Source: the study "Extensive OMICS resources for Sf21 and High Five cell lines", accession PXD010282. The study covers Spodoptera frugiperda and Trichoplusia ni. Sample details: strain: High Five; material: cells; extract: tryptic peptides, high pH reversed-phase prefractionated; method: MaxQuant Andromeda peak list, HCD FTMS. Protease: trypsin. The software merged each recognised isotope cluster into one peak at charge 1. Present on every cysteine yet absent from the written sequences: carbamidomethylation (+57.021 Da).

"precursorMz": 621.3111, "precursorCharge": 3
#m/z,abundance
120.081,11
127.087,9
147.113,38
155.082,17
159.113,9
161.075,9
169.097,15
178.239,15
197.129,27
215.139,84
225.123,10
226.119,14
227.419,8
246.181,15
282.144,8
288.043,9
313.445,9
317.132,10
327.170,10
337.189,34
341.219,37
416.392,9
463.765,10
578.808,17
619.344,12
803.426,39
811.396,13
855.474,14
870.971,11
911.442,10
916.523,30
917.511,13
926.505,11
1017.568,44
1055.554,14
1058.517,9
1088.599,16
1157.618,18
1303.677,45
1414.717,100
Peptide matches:
- ELGMQFTEAHVMEIVK: secure
Mods: none
Molecular formula: C82H132N20O25S2
Theoretical neutral mass: 1860.9114 Da
Precursor error: +0.0 ppm
Intensity explained: 47%
Source protein: Leucine-rich PPR motif-containing protein, mitochondrial-like (LOC113501818, A0A7E5WDZ9)
Location: 297-312
Taxon: Trichoplusia ni
Stretches of unproven order: E1-Q5, H10-V11, M12-I14
Fragment ions: 1414.72 y12-NH3, 215.14 a2, 1303.68 y11, 147.11 y1, 578.81 y10++, 246.18 y2, 1055.55 y9, 855.47 y7, 619.34 y5, 926.51 y8, 120.08 imm F, 225.12 b2-H2O, 463.77 y8++, 282.14 b3-H2O